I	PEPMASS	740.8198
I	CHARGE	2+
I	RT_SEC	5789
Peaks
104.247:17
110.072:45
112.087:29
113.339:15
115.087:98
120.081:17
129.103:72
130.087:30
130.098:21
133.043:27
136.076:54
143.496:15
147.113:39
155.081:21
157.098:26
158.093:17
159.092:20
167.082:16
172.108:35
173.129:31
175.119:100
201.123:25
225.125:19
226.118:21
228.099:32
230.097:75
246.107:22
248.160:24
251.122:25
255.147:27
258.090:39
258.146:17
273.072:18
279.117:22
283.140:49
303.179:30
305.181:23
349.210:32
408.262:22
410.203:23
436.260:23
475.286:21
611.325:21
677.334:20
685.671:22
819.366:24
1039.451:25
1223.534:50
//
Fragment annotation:
175.119 y1+ +R
303.179 y3+ +GA
819.366 y7+
1039.451 y9+ +GY
1223.534 y11+ +PS
258.090 b2+ +PC(+57.02)
158.093 y1-NH3+
230.097 a2+
112.087 immonium R-NH3
133.043 immonium C(cam)
136.076 immonium Y
159.092 immonium W
First choice: PC(+57.02)PSGYWSNEGAR, probability 65%; else none of these, probability 35%
Precursor neutral mass: 1479.625 Da

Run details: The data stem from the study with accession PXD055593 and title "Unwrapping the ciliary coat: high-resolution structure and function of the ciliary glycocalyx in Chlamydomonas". The sample analysed here came from Chlamydomonas reinhardtii. Sample details: strain: M32; genotype: wild type; material: isolated cilia. The peptides come from proteins digested with trypsin. Measured on Q Exactive HF (HCD).